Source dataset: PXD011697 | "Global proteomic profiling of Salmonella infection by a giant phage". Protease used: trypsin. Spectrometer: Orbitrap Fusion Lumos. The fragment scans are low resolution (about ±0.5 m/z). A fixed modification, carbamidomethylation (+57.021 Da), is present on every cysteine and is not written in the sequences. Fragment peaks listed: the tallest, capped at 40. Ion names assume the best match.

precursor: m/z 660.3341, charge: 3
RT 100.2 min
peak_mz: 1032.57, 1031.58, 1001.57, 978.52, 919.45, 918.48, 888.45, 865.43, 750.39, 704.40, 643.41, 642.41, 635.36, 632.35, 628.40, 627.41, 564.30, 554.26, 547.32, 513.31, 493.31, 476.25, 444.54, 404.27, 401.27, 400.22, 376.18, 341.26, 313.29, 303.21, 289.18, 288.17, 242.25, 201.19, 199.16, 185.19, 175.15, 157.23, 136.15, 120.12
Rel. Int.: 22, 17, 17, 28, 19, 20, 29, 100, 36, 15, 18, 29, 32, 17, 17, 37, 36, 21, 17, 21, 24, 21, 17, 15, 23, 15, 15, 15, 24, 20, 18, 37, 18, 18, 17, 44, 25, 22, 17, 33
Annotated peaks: [(175.15, "y1 +R"), (303.21, "y2 +Q"), (493.31, "y3 +W[Trp->Kynurenin]"), (564.30, "y4 +A"), (635.36, "y5 +A"), (750.39, "y6 +D"), (865.43, "y7 +D"), (978.52, "y8 +L"), (185.19, "b2 +IA"), (513.31, "b5 +ISQ"), (888.45, "b8 +LDM[Oxidation]"), (1001.57, "b9 +L"), (476.25, "y3-NH3"), (547.32, "y4-NH3"), (157.23, "a2 or y1-H2O")]
Candidate sequences:
- IAISQLDM[Oxidation]LLDDAAW[Trp->Kynurenin]QR: 90%
Molecular formula: C85H139N23O29S | Calculated mass: 1977.9830 Da | Explained intensity: 48% | Bond coverage: 11 of 16 | Precursor neutral mass: 1977.980 Da | Stretches of unproven order: I1-A2, I3-Q5, L6-M8